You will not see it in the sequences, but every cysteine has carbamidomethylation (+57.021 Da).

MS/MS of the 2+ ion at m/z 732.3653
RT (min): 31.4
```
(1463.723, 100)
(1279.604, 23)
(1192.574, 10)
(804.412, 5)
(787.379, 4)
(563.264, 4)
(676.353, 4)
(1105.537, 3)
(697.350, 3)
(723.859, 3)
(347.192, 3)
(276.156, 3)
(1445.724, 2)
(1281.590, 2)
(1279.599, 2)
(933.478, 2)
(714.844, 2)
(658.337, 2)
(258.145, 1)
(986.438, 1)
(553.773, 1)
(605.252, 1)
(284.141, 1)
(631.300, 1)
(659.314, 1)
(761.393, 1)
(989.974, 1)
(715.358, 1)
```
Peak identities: y2 (276.156), y3 (347.192), y5 (563.264), y6 (676.353), y8 (933.478), y10 (1105.537), y11 (1192.574), y12 (1279.599), b13++ (659.314), y2-H2O (258.145), y6-H2O (658.337), y7-H2O (787.379), y12-H2O++ (631.300), p-NH3++ (723.859), p (1463.723)
Top hit: ALSSGDKELSEAEK, confident
Mods: none
Calculated monoisotopic mass: 1462.7151 Da
Precursor error: +0.6 ppm
Backbone bonds with an ion: 9 of 13
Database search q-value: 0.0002
Species: Caulobacter vibrioides
Peptide ends: one end was not made by the enzyme
Order not shown by the fragments: A1-L2, G5-D6, K7-E8, S10-E11

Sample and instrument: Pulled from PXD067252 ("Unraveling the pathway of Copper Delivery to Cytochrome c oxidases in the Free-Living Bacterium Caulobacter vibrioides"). Species sampled: Caulobacter vibrioides NA1000. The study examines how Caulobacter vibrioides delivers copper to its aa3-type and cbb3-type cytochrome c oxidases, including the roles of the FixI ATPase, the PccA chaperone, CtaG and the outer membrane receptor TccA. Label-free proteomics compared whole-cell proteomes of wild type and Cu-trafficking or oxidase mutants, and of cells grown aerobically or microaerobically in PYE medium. Sample details: strain: NA1000; material: whole cells. The protease used was trypsin. Data were collected on timsTOF Pro.